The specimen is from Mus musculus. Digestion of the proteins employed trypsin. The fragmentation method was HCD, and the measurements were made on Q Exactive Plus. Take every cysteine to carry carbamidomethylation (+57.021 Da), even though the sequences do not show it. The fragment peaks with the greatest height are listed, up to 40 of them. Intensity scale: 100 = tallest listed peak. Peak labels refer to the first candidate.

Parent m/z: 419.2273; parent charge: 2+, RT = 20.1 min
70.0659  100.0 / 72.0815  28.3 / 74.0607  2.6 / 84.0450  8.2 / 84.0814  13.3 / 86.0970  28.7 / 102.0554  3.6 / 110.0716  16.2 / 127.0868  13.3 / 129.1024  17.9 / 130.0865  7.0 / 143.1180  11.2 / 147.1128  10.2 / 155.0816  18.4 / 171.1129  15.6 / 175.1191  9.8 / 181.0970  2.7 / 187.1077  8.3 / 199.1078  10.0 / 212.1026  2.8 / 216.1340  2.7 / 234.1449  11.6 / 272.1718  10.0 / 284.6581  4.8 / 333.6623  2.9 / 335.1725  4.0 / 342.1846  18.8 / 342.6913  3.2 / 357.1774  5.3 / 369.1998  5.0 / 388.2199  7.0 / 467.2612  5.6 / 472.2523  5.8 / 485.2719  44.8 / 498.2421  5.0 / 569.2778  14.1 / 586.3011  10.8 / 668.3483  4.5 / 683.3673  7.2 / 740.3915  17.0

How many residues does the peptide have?
It has 9 residues.

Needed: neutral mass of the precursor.
A neutral mass of 836.440 Da follows from (m/z − 1.00728) × 2.

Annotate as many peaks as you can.
y1 at 147.1128 | y2 at 234.1449 | y4 at 388.2199 | y5 at 485.2719 | y7 at 683.3673 | y8 at 740.3915 | b2 at 155.0816 | y1-H2O at 129.1024 | y1-NH3 at 130.0865 | y2-H2O at 216.1340 | y5-H2O at 467.2612 | y6-H2O++ at 284.6581 | b4-H2O at 335.1725 | b7-H2O at 586.3011 | a2 at 127.0868 | PT-CO internal at 171.1129 | PT-H2O internal at 181.0970 | PT internal at 199.1078 | immonium P at 70.0659 | immonium T at 74.0607 | immonium K-NH3 at 84.0814

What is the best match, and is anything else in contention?
PGPTPPGSK
Assignment confidence: 0.99
Other contenders: none found

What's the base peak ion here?
That's immonium P at m/z 70.0659, in other words the immonium ion of proline.